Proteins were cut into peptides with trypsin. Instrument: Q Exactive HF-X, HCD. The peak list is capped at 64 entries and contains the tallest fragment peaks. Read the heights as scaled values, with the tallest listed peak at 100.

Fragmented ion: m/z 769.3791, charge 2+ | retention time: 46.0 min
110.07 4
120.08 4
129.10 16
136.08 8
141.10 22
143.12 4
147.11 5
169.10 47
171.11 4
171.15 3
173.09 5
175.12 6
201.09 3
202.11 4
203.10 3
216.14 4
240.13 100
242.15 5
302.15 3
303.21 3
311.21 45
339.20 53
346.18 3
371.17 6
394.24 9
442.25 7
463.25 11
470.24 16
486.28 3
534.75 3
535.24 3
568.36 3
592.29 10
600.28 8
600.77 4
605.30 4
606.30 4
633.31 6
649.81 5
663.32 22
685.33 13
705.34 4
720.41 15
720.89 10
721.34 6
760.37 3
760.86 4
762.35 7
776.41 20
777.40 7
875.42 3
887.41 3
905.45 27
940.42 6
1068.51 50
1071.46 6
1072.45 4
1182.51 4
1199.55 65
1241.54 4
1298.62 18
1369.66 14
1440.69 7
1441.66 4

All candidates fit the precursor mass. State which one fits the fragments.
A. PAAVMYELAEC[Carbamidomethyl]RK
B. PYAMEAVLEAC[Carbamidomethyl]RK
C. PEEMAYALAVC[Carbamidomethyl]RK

Best fit: A

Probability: 0.99
Peak annotations: y1-H2O (129.10), Imm-Y (136.08), a2 (141.10), internal AV-CO (143.12), y1 (147.11), b2 (169.10), internal AV (171.11), internal AE-CO (173.09), internal AE (201.09), b3 (240.13), internal AAV (242.15), internal AVM (302.15), y2 (303.21), a4 (311.21), b4 (339.20), a5 (442.25), y3 (463.25), b5 (470.24), y8(2+) (534.75), y4 (592.29), y9(2+) (600.28), b6 (633.31), y10(2+) (649.81), y5 (663.32), y11(2+) (685.33), precursor-H2O(2+) (760.37), precursor-NH3(2+) (760.86), b7 (762.35), y6 (776.41), y7 (905.45), y8 (1068.51), y9 (1199.55), y10 (1298.62), y11 (1369.66), y12 (1440.69)